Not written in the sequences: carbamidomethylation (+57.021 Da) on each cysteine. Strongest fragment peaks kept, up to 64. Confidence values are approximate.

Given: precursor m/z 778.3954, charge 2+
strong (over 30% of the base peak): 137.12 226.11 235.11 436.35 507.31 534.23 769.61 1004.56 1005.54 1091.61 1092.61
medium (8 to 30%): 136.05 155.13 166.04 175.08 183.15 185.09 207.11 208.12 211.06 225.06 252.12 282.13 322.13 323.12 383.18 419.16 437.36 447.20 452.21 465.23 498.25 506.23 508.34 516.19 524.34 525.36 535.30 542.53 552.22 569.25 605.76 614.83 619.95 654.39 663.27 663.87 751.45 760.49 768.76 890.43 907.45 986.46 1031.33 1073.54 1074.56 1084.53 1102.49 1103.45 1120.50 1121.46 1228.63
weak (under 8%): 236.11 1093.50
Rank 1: ETPHSPGVEDAPIAK[Label:13C(6)15N(2)]
Posterior probability: 99%
Theoretical neutral mass: 1554.7769 Da
Bonds covered: 9 of 14
Source protein: LIM domain and actin-binding protein 1 (LIMA1, Q9UHB6)
Precursor neutral mass: 1554.776 Da
Marked peaks: [(137.12, "y1-H2O"), (155.13, "y1"), (226.11, "y2"), (436.35, "y4"), (437.36, "y4 M+1"), (447.20, "b4-H2O"), (465.23, "b4"), (507.31, "y5"), (508.34, "y5 M+1"), (524.34, "a5"), (525.36, "b10^2"), (534.23, "b5-H2O"), (535.30, "b5-H2O M+1"), (552.22, "b5"), (614.83, "y12^2"), (751.45, "y7"), (769.61, "precursor-H2O^2"), (907.45, "y9"), (1004.56, "y10"), (1005.54, "y10 M+1"), (1073.54, "y11-H2O"), (1091.61, "y11"), (1092.61, "y11 M+1"), (1102.49, "b11-H2O"), (1103.45, "b11-H2O M+1"), (1120.50, "b11"), (1121.46, "b11 M+1"), (1228.63, "y12")]

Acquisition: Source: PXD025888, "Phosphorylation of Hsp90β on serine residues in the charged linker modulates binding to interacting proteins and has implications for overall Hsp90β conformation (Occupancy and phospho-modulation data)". Material from Homo sapiens was analysed. MS/MS acquired on Orbitrap Fusion. MS2 resolution: low (0.5 m/z tolerance).